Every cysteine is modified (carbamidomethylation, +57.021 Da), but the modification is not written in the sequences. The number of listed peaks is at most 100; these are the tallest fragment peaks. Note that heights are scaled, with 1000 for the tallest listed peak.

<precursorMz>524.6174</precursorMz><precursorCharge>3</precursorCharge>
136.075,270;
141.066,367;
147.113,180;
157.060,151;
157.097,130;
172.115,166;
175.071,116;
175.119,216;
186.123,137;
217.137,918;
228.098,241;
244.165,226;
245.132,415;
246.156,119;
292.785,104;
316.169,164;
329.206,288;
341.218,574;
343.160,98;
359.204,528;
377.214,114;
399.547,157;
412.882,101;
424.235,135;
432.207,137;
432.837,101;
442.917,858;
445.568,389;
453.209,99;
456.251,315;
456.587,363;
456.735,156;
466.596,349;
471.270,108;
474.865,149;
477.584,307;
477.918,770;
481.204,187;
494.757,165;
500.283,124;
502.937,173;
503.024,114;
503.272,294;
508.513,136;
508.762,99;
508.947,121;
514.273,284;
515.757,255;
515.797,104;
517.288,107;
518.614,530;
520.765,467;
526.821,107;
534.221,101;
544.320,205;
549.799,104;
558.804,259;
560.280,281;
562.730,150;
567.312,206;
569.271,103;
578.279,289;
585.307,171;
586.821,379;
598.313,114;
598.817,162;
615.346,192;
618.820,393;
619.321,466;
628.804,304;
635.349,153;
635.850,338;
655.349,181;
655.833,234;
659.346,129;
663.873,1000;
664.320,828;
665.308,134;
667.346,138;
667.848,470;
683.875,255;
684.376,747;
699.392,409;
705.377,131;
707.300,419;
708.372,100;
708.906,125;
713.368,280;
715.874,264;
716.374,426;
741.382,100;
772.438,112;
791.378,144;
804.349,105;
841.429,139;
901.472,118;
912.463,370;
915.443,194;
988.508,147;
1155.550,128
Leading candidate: SSAPLKSEDLGKPSR
How sure: near certain, 99%
Calculated monoisotopic mass: 1570.8315 Da
Precursor mass error: -0.7 ppm
Explained intensity: 26%
Annotated peaks: [(157.06, "b2-H2O"), (175.07, "b2"), (175.12, "y1"), (228.10, "b3-H2O"), (329.21, "y6++"), (343.16, "b4"), (359.20, "y3"), (442.92, "y12+++"), (466.60, "y13+++"), (494.76, "y9++"), (518.61, "parent-H2O+++"), (544.32, "y5"), (549.80, "y10-H2O++"), (558.80, "y10++"), (567.31, "b6-NH3"), (598.82, "b12-NH3++"), (615.35, "y11++"), (663.87, "y12++"), (699.39, "y13++"), (772.44, "y7"), (901.47, "y8"), (915.44, "b9"), (988.51, "y9")]
Further peaks fit a co-eluting peptide: MLATDGAAQQAHTTR (3+), giving b2 245.13, b3 316.17, y3 377.21, y4 514.27, y5 585.31, y6 713.37, y7 841.43, y8 912.46, y11 1155.55

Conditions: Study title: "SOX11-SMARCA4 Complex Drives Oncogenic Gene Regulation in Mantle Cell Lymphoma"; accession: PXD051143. Species of origin: Homo sapiens. Experimental condition: strain: JVM2; material: nuclear protein extract; genotype: BioID2-SOX11 fusion; treatment: doxycycline 0.1 ug/mL and biotin 50 uM; time: 24 h; extract: streptavidin pull-down of biotinylated proteins. Proteins were digested with trypsin. Setup: Orbitrap Fusion Lumos, HCD.